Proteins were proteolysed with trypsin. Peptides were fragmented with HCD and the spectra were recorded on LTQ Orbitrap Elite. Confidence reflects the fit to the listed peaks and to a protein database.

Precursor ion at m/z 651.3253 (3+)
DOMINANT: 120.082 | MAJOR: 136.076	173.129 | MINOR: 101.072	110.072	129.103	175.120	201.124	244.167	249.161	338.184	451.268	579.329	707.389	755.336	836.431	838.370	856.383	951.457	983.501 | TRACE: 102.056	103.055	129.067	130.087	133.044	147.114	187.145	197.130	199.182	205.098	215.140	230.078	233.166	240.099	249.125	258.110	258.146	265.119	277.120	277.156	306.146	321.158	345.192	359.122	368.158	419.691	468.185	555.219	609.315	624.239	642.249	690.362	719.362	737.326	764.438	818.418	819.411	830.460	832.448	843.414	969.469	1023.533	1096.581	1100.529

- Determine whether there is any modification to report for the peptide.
  No, none to report.

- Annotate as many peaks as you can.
  y1 (175.12); y2 (338.18); y3 (451.27); y4 (579.33); y5 (707.39); y6 (836.43); y7 (983.50); y8 (1096.58); b3 (230.08); b5 (468.19); b6 (555.22); b7 (642.25); b8 (755.34); b9 (856.38); b10 (969.47); y2-NH3 (321.16); y5-NH3 (690.36); y6-H2O (818.42); y6-NH3 (819.41); b7-H2O (624.24); b8-H2O (737.33); b9-H2O (838.37); b9-H2O++ (419.69); b10-H2O (951.46); int SI-CO (173.13); int IT-CO (187.15); int IT-H2O (197.13); int SI (201.12); int IT (215.14); int EQ-H2O (240.10); int FE-CO (249.13); int LY-CO (249.16); int EQ (258.11); int FE (277.12); int LY (277.16); Q immonium (101.07); E immonium (102.06); H immonium (110.07); F immonium (120.08); Y immonium (136.08)

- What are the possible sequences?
  DGGTHSSITLFEQQLYR
ID confidence: almost certain, 99%

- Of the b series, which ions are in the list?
  b3, b5, b6, b7, b8, b9 and b10.